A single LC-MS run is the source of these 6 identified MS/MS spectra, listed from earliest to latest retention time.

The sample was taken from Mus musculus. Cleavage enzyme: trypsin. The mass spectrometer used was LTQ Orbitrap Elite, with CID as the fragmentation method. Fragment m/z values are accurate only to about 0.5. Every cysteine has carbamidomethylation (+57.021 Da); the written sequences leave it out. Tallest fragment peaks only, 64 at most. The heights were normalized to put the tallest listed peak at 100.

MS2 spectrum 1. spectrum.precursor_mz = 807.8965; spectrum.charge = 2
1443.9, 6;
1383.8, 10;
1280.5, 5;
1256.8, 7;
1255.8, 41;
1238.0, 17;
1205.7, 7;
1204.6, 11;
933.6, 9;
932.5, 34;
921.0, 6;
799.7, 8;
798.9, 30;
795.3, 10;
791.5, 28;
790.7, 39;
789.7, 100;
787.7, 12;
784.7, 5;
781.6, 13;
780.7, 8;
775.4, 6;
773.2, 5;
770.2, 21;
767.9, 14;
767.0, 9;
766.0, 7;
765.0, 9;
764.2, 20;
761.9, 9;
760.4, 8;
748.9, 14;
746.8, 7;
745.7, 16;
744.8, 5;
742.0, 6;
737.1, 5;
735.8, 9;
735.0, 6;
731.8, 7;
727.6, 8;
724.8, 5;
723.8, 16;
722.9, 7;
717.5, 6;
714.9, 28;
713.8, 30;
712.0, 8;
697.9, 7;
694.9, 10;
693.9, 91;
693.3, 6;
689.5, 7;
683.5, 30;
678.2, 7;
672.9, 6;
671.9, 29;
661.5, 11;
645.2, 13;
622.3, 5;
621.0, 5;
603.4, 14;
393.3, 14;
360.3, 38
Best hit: HSADLHRDHADKGR - fairly confident, 90%
Marked peaks:
1443.9, 6 unassigned;
1383.8, 10 b12;
1280.5, 5 unassigned;
1256.8, 7 b11+i;
1255.8, 41 b11;
1238.0, 17 unassigned;
1205.7, 7 y10+i;
1204.6, 11 y10;
933.6, 9 b8+i;
932.5, 34 b8;
921.0, 6 unassigned;
799.7, 8 unassigned;
798.9, 30 precursor-H2O^2;
795.3, 10 unassigned;
791.5, 28 unassigned;
790.7, 39 unassigned;
789.7, 100 unassigned;
787.7, 12 unassigned;
784.7, 5 unassigned;
781.6, 13 unassigned;
780.7, 8 unassigned;
775.4, 6 unassigned;
773.2, 5 unassigned;
770.2, 21 unassigned;
767.9, 14 unassigned;
767.0, 9 unassigned;
766.0, 7 unassigned;
765.0, 9 unassigned;
764.2, 20 unassigned;
761.9, 9 unassigned;
760.4, 8 unassigned;
748.9, 14 unassigned;
746.8, 7 unassigned;
745.7, 16 unassigned;
744.8, 5 unassigned;
742.0, 6 unassigned;
737.1, 5 unassigned;
735.8, 9 unassigned;
735.0, 6 unassigned;
731.8, 7 unassigned;
727.6, 8 unassigned;
724.8, 5 unassigned;
723.8, 16 unassigned;
722.9, 7 unassigned;
717.5, 6 unassigned;
714.9, 28 unassigned;
713.8, 30 unassigned;
712.0, 8 unassigned;
697.9, 7 unassigned;
694.9, 10 unassigned;
693.9, 91 unassigned;
693.3, 6 unassigned;
689.5, 7 unassigned;
683.5, 30 y6;
678.2, 7 unassigned;
672.9, 6 unassigned;
671.9, 29 unassigned;
661.5, 11 b6;
645.2, 13 unassigned;
622.3, 5 unassigned;
621.0, 5 unassigned;
603.4, 14 unassigned;
393.3, 14 b4-H2O;
360.3, 38 y3

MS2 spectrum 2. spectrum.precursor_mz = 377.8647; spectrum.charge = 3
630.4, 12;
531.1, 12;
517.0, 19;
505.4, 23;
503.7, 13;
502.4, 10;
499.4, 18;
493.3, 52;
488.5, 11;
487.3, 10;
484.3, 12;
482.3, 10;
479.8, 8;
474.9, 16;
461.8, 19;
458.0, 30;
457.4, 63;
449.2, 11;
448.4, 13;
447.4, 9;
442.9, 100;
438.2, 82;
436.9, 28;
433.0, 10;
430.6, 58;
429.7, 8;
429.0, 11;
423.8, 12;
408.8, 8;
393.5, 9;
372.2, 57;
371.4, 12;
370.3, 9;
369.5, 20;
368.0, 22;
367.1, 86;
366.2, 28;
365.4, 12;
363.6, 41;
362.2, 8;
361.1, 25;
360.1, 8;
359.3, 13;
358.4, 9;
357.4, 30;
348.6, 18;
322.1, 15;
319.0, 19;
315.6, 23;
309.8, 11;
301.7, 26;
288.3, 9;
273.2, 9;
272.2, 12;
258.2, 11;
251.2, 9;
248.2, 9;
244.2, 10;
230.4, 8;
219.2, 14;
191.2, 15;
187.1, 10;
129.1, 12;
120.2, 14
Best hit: EEGWKEVVR - confident, 98%
Marked peaks:
630.4, 12 y5 or b5;
531.1, 12 unassigned;
517.0, 19 unassigned;
505.4, 23 unassigned;
503.7, 13 unassigned;
502.4, 10 unassigned;
499.4, 18 unassigned;
493.3, 52 unassigned;
488.5, 11 unassigned;
487.3, 10 unassigned;
484.3, 12 unassigned;
482.3, 10 unassigned;
479.8, 8 unassigned;
474.9, 16 unassigned;
461.8, 19 unassigned;
458.0, 30 unassigned;
457.4, 63 unassigned;
449.2, 11 unassigned;
448.4, 13 unassigned;
447.4, 9 unassigned;
442.9, 100 unassigned;
438.2, 82 unassigned;
436.9, 28 unassigned;
433.0, 10 unassigned;
430.6, 58 unassigned;
429.7, 8 b7^2;
429.0, 11 unassigned;
423.8, 12 unassigned;
408.8, 8 y6^2;
393.5, 9 unassigned;
372.2, 57 precursor-H2O^3;
371.4, 12 unassigned;
370.3, 9 unassigned;
369.5, 20 unassigned;
368.0, 22 unassigned;
367.1, 86 unassigned;
366.2, 28 unassigned;
365.4, 12 unassigned;
363.6, 41 unassigned;
362.2, 8 unassigned;
361.1, 25 unassigned;
360.1, 8 unassigned;
359.3, 13 unassigned;
358.4, 9 unassigned;
357.4, 30 unassigned;
348.6, 18 unassigned;
322.1, 15 unassigned;
319.0, 19 unassigned;
315.6, 23 b5^2 or y5^2;
309.8, 11 unassigned;
301.7, 26 unassigned;
288.3, 9 unassigned;
273.2, 9 unassigned;
272.2, 12 unassigned;
258.2, 11 unassigned;
251.2, 9 unassigned;
248.2, 9 unassigned;
244.2, 10 unassigned;
230.4, 8 unassigned;
219.2, 14 unassigned;
191.2, 15 unassigned;
187.1, 10 unassigned;
129.1, 12 unassigned;
120.2, 14 unassigned

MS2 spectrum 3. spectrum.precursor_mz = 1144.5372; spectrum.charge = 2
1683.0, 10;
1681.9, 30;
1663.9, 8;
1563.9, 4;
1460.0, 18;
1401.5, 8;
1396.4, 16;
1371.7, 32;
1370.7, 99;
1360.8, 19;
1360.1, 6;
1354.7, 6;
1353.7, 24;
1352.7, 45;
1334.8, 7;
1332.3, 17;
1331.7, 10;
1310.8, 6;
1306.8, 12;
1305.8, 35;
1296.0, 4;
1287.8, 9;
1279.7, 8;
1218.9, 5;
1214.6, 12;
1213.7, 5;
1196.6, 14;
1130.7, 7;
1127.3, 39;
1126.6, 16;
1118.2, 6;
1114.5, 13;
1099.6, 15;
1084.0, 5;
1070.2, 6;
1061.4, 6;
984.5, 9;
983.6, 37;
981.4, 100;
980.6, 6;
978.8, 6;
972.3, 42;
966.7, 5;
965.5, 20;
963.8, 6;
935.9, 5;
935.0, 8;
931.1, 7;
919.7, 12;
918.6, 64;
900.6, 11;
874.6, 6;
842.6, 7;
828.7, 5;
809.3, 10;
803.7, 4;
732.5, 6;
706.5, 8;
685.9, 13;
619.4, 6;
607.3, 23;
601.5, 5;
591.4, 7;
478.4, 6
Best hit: VIDKYLADGGSADTCDEFRR - fairly confident, 90%
Marked peaks:
1683.0, 10 b16+i;
1681.9, 30 b16;
1663.9, 8 b16-H2O;
1563.9, 4 unassigned;
1460.0, 18 unassigned;
1401.5, 8 unassigned;
1396.4, 16 unassigned;
1371.7, 32 y12+i;
1370.7, 99 y12;
1360.8, 19 unassigned;
1360.1, 6 unassigned;
1354.7, 6 unassigned;
1353.7, 24 unassigned;
1352.7, 45 y12-H2O;
1334.8, 7 unassigned;
1332.3, 17 unassigned;
1331.7, 10 unassigned;
1310.8, 6 unassigned;
1306.8, 12 b13+i;
1305.8, 35 b13;
1296.0, 4 unassigned;
1287.8, 9 b13-H2O;
1279.7, 8 unassigned;
1218.9, 5 unassigned;
1214.6, 12 unassigned;
1213.7, 5 unassigned;
1196.6, 14 unassigned;
1130.7, 7 unassigned;
1127.3, 39 unassigned;
1126.6, 16 unassigned;
1118.2, 6 unassigned;
1114.5, 13 unassigned;
1099.6, 15 unassigned;
1084.0, 5 unassigned;
1070.2, 6 unassigned;
1061.4, 6 unassigned;
984.5, 9 y7+i;
983.6, 37 y7;
981.4, 100 y17^2;
980.6, 6 unassigned;
978.8, 6 unassigned;
972.3, 42 unassigned;
966.7, 5 y7-H2O+i;
965.5, 20 y7-H2O;
963.8, 6 unassigned;
935.9, 5 unassigned;
935.0, 8 unassigned;
931.1, 7 unassigned;
919.7, 12 b8+i;
918.6, 64 b8;
900.6, 11 b8-H2O;
874.6, 6 unassigned;
842.6, 7 unassigned;
828.7, 5 unassigned;
809.3, 10 unassigned;
803.7, 4 b7;
732.5, 6 b6;
706.5, 8 unassigned;
685.9, 13 y12^2;
619.4, 6 b5;
607.3, 23 y4;
601.5, 5 b5-H2O;
591.4, 7 a5;
478.4, 6 y3

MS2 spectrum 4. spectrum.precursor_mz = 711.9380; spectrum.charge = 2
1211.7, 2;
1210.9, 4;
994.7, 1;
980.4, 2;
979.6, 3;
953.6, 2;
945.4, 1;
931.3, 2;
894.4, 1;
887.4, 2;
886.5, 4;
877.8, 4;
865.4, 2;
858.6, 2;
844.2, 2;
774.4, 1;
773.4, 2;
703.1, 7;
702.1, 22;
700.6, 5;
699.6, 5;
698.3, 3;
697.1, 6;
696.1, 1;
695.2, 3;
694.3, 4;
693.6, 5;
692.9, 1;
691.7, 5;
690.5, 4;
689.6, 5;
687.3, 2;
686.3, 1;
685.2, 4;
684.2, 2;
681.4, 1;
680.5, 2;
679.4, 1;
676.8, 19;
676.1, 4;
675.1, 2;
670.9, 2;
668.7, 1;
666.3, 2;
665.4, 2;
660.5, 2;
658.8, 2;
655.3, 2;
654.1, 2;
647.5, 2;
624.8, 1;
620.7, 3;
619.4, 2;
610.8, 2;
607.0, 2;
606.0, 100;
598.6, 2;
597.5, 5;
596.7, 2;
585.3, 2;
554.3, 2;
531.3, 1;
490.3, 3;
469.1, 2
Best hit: IVPNILLEQGKAK - fairly confident, 95%
Marked peaks:
1211.7, 2 unassigned;
1210.9, 4 y11;
994.7, 1 unassigned;
980.4, 2 unassigned;
979.6, 3 unassigned;
953.6, 2 unassigned;
945.4, 1 unassigned;
931.3, 2 unassigned;
894.4, 1 unassigned;
887.4, 2 y8+i;
886.5, 4 y8;
877.8, 4 unassigned;
865.4, 2 unassigned;
858.6, 2 unassigned;
844.2, 2 unassigned;
774.4, 1 unassigned;
773.4, 2 y7;
703.1, 7 unassigned;
702.1, 22 unassigned;
700.6, 5 unassigned;
699.6, 5 unassigned;
698.3, 3 unassigned;
697.1, 6 unassigned;
696.1, 1 unassigned;
695.2, 3 unassigned;
694.3, 4 unassigned;
693.6, 5 unassigned;
692.9, 1 unassigned;
691.7, 5 unassigned;
690.5, 4 unassigned;
689.6, 5 unassigned;
687.3, 2 unassigned;
686.3, 1 unassigned;
685.2, 4 unassigned;
684.2, 2 unassigned;
681.4, 1 unassigned;
680.5, 2 unassigned;
679.4, 1 unassigned;
676.8, 19 unassigned;
676.1, 4 unassigned;
675.1, 2 unassigned;
670.9, 2 unassigned;
668.7, 1 unassigned;
666.3, 2 unassigned;
665.4, 2 unassigned;
660.5, 2 y6;
658.8, 2 unassigned;
655.3, 2 unassigned;
654.1, 2 unassigned;
647.5, 2 unassigned;
624.8, 1 unassigned;
620.7, 3 unassigned;
619.4, 2 unassigned;
610.8, 2 unassigned;
607.0, 2 unassigned;
606.0, 100 y11^2;
598.6, 2 unassigned;
597.5, 5 unassigned;
596.7, 2 unassigned;
585.3, 2 unassigned;
554.3, 2 unassigned;
531.3, 1 unassigned;
490.3, 3 unassigned;
469.1, 2 unassigned

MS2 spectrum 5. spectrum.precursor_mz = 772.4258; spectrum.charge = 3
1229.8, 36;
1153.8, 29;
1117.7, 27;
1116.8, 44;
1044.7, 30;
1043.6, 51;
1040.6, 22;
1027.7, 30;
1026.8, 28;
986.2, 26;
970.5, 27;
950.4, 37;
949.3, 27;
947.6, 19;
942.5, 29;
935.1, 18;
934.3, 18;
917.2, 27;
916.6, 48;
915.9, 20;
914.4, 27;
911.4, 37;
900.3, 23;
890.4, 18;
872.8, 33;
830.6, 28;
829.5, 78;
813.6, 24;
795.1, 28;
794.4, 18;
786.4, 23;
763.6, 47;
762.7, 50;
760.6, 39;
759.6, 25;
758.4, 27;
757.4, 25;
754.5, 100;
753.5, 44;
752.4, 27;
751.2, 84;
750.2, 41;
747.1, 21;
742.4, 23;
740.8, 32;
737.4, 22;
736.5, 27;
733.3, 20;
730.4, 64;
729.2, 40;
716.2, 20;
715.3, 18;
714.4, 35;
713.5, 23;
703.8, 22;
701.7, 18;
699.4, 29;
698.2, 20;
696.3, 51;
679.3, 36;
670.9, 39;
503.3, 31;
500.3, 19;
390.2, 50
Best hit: M[Oxidation]TKDGLLDVVEALQSPLVDKK - fairly confident, 90%
Marked peaks:
1229.8, 36 unassigned;
1153.8, 29 unassigned;
1117.7, 27 unassigned;
1116.8, 44 unassigned;
1044.7, 30 unassigned;
1043.6, 51 unassigned;
1040.6, 22 unassigned;
1027.7, 30 y9;
1026.8, 28 unassigned;
986.2, 26 unassigned;
970.5, 27 y18^2;
950.4, 37 unassigned;
949.3, 27 unassigned;
947.6, 19 unassigned;
942.5, 29 unassigned;
935.1, 18 unassigned;
934.3, 18 unassigned;
917.2, 27 unassigned;
916.6, 48 unassigned;
915.9, 20 unassigned;
914.4, 27 y8 or b17^2;
911.4, 37 unassigned;
900.3, 23 unassigned;
890.4, 18 b8;
872.8, 33 unassigned;
830.6, 28 unassigned;
829.5, 78 unassigned;
813.6, 24 unassigned;
795.1, 28 unassigned;
794.4, 18 unassigned;
786.4, 23 y7;
763.6, 47 unassigned;
762.7, 50 unassigned;
760.6, 39 unassigned;
759.6, 25 unassigned;
758.4, 27 b7-NH3;
757.4, 25 b7-H2O;
754.5, 100 unassigned;
753.5, 44 unassigned;
752.4, 27 unassigned;
751.2, 84 unassigned;
750.2, 41 unassigned;
747.1, 21 unassigned;
742.4, 23 unassigned;
740.8, 32 unassigned;
737.4, 22 unassigned;
736.5, 27 unassigned;
733.3, 20 unassigned;
730.4, 64 unassigned;
729.2, 40 unassigned;
716.2, 20 unassigned;
715.3, 18 unassigned;
714.4, 35 unassigned;
713.5, 23 y13^2;
703.8, 22 unassigned;
701.7, 18 b13^2;
699.4, 29 y6;
698.2, 20 unassigned;
696.3, 51 unassigned;
679.3, 36 unassigned;
670.9, 39 unassigned;
503.3, 31 unassigned;
500.3, 19 unassigned;
390.2, 50 y3

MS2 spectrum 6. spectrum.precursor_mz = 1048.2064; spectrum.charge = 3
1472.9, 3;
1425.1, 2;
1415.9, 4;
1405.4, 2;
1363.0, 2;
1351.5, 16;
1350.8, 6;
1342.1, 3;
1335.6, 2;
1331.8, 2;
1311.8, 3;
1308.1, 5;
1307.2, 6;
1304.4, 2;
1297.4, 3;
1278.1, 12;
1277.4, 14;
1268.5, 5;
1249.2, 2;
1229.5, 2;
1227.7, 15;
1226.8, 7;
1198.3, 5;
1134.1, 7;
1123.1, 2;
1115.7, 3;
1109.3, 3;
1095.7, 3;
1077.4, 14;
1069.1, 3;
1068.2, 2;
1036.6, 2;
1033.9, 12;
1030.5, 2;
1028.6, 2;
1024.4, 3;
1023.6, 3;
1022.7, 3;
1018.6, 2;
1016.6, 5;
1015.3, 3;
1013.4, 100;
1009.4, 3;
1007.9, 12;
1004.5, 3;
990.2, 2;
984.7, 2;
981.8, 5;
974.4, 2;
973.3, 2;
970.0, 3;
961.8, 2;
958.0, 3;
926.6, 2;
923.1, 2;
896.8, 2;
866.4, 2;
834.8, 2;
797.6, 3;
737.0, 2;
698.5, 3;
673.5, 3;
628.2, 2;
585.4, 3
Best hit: VTNGAFTGEISPGMIKDLGATWVVLGHSER - confident, 99%
Marked peaks:
1472.9, 3 unassigned;
1425.1, 2 unassigned;
1415.9, 4 unassigned;
1405.4, 2 unassigned;
1363.0, 2 unassigned;
1351.5, 16 unassigned;
1350.8, 6 y25^2;
1342.1, 3 unassigned;
1335.6, 2 unassigned;
1331.8, 2 unassigned;
1311.8, 3 y12;
1308.1, 5 unassigned;
1307.2, 6 unassigned;
1304.4, 2 unassigned;
1297.4, 3 unassigned;
1278.1, 12 unassigned;
1277.4, 14 y24^2;
1268.5, 5 unassigned;
1249.2, 2 unassigned;
1229.5, 2 unassigned;
1227.7, 15 unassigned;
1226.8, 7 y23^2;
1198.3, 5 y22^2;
1134.1, 7 unassigned;
1123.1, 2 unassigned;
1115.7, 3 unassigned;
1109.3, 3 unassigned;
1095.7, 3 unassigned;
1077.4, 14 y20^2;
1069.1, 3 unassigned;
1068.2, 2 unassigned;
1036.6, 2 unassigned;
1033.9, 12 y19^2;
1030.5, 2 unassigned;
1028.6, 2 unassigned;
1024.4, 3 unassigned;
1023.6, 3 unassigned;
1022.7, 3 unassigned;
1018.6, 2 unassigned;
1016.6, 5 unassigned;
1015.3, 3 unassigned;
1013.4, 100 unassigned;
1009.4, 3 unassigned;
1007.9, 12 unassigned;
1004.5, 3 unassigned;
990.2, 2 unassigned;
984.7, 2 unassigned;
981.8, 5 unassigned;
974.4, 2 unassigned;
973.3, 2 unassigned;
970.0, 3 unassigned;
961.8, 2 unassigned;
958.0, 3 unassigned;
926.6, 2 unassigned;
923.1, 2 unassigned;
896.8, 2 y8;
866.4, 2 unassigned;
834.8, 2 unassigned;
797.6, 3 y7;
737.0, 2 unassigned;
698.5, 3 y6;
673.5, 3 b7-H2O;
628.2, 2 unassigned;
585.4, 3 y5